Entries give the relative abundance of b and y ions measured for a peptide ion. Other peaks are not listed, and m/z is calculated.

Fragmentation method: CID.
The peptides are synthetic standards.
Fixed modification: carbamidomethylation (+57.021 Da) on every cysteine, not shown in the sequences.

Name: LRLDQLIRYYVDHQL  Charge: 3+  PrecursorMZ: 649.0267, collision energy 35
```text
192.142=1 [b3 2+]
199.113=1 [y3 2+]
260.160=3 [y2]
270.192=1 [b2]
306.161=1 [y5 2+]
370.227=1 [b6 2+]
383.277=1 [b3]
397.219=3 [y3]
469.224=1 [y7 2+]
498.303=17 [b4]
504.819=3 [b8 2+]
512.246=5 [y4]
547.275=2 [y8 2+]
586.351=2 [b9 2+]
626.362=2 [b5]
667.883=5 [b10 2+]
717.417=6 [b11 2+]
724.388=12 [y11 2+]
739.446=2 [b6]
774.378=1 [y6]
774.930=92 [b12 2+]
781.902=1 [y12 2+]
838.444=3 [y13 2+]
843.460=100 [b13 2+]
852.530=1 [b7]
907.489=2 [b14 2+]
916.494=1 [y14 2+]
937.441=1 [y7]
1008.631=1 [b8]
1093.542=1 [y8]
1171.695=1 [b9]
1206.627=1 [y9]
1319.711=1 [y10]
1334.758=1 [b10]
1433.826=1 [b11]
1447.769=1 [y11]
1548.853=1 [b12]
```

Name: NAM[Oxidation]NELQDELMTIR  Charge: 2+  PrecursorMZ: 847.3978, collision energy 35
```text
288.203=24 [y2]
333.123=14 [b3]
389.251=96 [y3]
439.226=3 [y7 2+]
447.166=6 [b4]
503.255=6 [y8 2+]
520.291=98 [y4]
576.208=43 [b5]
624.319=2 [y10 2+]
633.375=52 [y5]
681.340=7 [y11 2+]
689.292=23 [b6]
754.858=100 [y12 2+]
762.418=42 [y6]
790.376=29 [y13 2+]
817.351=38 [b7]
877.445=83 [y7]
932.378=18 [b8]
1005.503=90 [y8]
1061.420=20 [b9]
1118.587=89 [y9]
1174.505=36 [b10]
1247.630=22 [y10]
1305.545=50 [b11]
1361.673=33 [y11]
1406.593=15 [b12]
1508.708=4 [y12]
1519.677=23 [b13]
```

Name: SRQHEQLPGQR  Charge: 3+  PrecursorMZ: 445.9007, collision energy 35
```text
152.092=1 [y2 2+]
175.119=8 [y1]
180.603=1 [y3 2+]
229.130=13 [y4 2+]
244.140=4 [b2]
255.133=3 [b4 2+]
303.178=3 [y2]
319.654=10 [b5 2+]
349.701=3 [y6 2+]
360.199=10 [y3]
372.199=6 [b3]
383.683=49 [b6 2+]
414.222=6 [y7 2+]
440.225=100 [b7 2+]
457.252=65 [y4]
482.752=4 [y8 2+]
488.752=8 [b8 2+]
509.258=18 [b4]
517.262=10 [b9 2+]
546.781=11 [y9 2+]
570.336=14 [y5]
581.292=18 [b10 2+]
624.831=1 [y10 2+]
638.300=4 [b5]
698.394=8 [y6]
766.359=2 [b6]
827.437=1 [y7]
879.443=3 [b7]
```